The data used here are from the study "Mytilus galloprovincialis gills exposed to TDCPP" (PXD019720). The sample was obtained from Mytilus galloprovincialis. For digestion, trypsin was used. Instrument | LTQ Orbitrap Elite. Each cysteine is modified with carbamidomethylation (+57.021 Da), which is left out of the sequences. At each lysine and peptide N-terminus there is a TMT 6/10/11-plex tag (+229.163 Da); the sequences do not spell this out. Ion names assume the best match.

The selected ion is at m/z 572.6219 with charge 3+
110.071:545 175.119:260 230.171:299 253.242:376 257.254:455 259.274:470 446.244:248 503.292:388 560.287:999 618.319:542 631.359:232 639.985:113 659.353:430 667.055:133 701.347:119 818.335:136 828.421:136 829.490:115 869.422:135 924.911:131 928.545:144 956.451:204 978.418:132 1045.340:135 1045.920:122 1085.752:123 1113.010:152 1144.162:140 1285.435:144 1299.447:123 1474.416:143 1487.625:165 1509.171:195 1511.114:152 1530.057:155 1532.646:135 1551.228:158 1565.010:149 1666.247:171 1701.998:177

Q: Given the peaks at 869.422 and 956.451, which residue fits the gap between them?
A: Subtraction gives 87.029, which matches the residue mass of serine (S) (87.032).

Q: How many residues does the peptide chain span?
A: It contains 13 residues.

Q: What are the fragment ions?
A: y1+ 175.119 | y4+ 503.292 | y5+ 618.319 | y7+ 869.422 | y8+ 956.451 | b2+ 446.244 | b3+ 560.287 | b4+ 659.353 | a4+ 631.359 | imm(H) 110.071 | whole tag 230.171

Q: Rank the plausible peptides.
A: SENVTSNHDSLQR
Certainty: high, 99%